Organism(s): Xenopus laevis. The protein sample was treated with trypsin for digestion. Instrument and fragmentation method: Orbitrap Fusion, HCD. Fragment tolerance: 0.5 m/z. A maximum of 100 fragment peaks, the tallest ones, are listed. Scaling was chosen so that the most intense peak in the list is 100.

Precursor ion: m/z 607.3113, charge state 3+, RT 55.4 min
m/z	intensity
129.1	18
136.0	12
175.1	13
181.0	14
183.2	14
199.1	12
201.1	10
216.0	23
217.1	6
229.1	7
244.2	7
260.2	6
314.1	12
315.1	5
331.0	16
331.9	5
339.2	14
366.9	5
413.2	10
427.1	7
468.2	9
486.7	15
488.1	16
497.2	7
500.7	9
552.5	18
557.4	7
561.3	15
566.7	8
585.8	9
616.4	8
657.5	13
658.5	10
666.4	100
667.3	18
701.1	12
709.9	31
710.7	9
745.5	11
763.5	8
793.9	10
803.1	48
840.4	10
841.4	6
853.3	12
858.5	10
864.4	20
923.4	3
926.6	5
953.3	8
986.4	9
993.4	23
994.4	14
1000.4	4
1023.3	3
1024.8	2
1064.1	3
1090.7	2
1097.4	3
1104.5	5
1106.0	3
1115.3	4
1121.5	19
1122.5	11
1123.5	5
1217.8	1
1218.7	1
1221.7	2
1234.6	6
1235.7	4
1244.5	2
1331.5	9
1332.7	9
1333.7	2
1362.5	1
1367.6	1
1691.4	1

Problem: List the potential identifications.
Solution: SQDASPLQETFKAIER (0.99)

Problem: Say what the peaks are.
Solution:
- y(1), 175.1
- b(2)-17, 199.1
- b(2), 216.0
- b(3)-17, 314.1
- b(3), 331.0
- y(4), 488.1
- y(9)-18^2+, 552.5
- y(9)^2+, 561.3
- y(5), 616.4
- y(11)-18^2+, 657.5
- y(11)^2+, 666.4
- y(12)^2+, 709.9
- y(13)^2+, 745.5
- y(6), 763.5
- y(14)-18^2+, 793.9
- y(14)^2+, 803.1
- y(7), 864.4
- y(8), 993.4
- y(8) isotope, 994.4
- y(9)-17, 1104.5
- y(9), 1121.5
- y(9) isotope, 1122.5
- y(10), 1234.6
- y(10) isotope, 1235.7
- y(11), 1331.5
- y(11) isotope, 1332.7

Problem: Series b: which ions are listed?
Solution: b2 and b3.

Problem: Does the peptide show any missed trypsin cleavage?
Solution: Missed cleavage count: 1; located after K12.